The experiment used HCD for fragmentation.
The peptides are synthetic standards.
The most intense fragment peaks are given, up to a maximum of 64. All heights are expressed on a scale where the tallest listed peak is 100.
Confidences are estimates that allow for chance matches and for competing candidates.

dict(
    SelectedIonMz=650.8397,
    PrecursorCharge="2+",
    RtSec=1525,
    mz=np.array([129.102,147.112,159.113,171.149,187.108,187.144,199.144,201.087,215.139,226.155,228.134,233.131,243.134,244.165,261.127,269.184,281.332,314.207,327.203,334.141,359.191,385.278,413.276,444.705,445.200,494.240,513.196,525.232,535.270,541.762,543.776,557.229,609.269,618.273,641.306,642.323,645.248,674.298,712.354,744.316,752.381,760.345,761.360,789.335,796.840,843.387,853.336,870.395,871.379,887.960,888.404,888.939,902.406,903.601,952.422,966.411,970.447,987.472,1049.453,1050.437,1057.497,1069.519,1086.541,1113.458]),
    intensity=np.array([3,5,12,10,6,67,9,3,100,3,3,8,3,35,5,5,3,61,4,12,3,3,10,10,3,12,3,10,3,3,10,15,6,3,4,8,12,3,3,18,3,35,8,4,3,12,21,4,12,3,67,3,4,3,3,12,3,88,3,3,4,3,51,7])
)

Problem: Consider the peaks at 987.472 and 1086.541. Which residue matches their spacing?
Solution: A gap of 99.069 fits valine (V), residue mass 99.068.

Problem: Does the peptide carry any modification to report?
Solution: No, nothing to report.

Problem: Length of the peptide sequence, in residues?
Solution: It contains 12 residues.

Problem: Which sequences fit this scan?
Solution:
* TLVVQDTNADPK 0.99

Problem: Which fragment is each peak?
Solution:
- y1-18, 129.102
- y1, 147.112
- int VV-28, 171.149
- a2, 187.144
- int VV, 199.144
- b2, 215.139
- y2-18, 226.155
- int VQ, 228.134
- y2, 244.165
- b3, 314.207
- int VVQ, 327.203
- y3, 359.191
- a4, 385.278
- b4, 413.276
- y8^2, 444.705
- y9^2, 494.240
- y10^2, 543.776
- precursor-17^2, 642.323
- y7, 760.345
- y8-18, 870.395
- y8-17, 871.379
- y8, 888.404
- y9-17, 970.447
- y9, 987.472
- y10-17, 1069.519
- y10, 1086.541